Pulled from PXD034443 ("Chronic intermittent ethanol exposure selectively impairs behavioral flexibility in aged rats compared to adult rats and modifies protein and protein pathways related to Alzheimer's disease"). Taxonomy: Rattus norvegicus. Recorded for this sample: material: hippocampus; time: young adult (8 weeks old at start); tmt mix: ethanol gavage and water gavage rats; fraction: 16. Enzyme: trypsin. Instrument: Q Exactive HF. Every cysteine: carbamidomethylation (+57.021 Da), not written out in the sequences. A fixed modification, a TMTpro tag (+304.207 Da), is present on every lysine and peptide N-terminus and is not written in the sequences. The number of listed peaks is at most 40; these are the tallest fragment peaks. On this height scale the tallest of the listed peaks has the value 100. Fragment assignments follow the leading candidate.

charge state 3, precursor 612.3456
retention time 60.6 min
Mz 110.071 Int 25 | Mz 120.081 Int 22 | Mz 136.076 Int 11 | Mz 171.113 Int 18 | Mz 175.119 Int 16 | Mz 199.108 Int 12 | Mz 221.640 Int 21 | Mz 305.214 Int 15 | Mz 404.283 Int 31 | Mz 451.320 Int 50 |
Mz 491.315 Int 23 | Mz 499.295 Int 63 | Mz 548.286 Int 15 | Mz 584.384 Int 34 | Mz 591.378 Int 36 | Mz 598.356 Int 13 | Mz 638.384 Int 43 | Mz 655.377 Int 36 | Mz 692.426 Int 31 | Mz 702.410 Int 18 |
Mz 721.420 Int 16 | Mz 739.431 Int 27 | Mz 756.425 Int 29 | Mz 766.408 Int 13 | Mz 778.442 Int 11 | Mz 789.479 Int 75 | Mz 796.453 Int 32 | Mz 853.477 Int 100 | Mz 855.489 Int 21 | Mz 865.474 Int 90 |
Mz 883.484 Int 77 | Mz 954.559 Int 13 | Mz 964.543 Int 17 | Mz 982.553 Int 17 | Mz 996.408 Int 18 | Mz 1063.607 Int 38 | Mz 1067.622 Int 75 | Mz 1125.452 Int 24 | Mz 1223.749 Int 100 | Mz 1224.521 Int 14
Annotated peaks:
m/z 451.320: y1+ +K
m/z 598.356: y2+ +M[+15.9949]
m/z 655.377: y3+ +G
m/z 756.425: y4+ +T
m/z 853.477: y5+ +P
m/z 404.283: b1+ +V
m/z 491.315: b2+ +S
m/z 638.384: b3+ +F
m/z 739.431: b4+ +T
m/z 796.453: b5+ +G
m/z 883.484: b6+ +S
m/z 982.553: b7+ +V
m/z 591.378: y3-CH4SO+
m/z 692.426: y4-CH4SO+
m/z 789.479: y5-CH4SO+
m/z 721.420: b4-H2O+
m/z 778.442: b5-H2O+
m/z 865.474: b6-H2O+
m/z 964.543: b7-H2O+
m/z 855.489: a6+
m/z 954.559: a7+
m/z 171.113: internal-PT-CO
m/z 199.108: internal-PT
m/z 120.081: imm(F)
m/z 305.214: whole tag
Top candidate: VSFTGSVPTGM[+15.9949]K (secure)
PTMs: oxidation on M11
Chemical formula: C69[13C]14H137N15[15N]4O24S
Calculated mass: 1834.0156 Da
Mass error: -0.3 ppm
Share of listed intensity explained: 64%
Bond coverage: 11 of 11
From protein: 4-trimethylaminobutyraldehyde dehydrogenase (Aldh9a1, Q9JLJ3)
Organism: Rattus norvegicus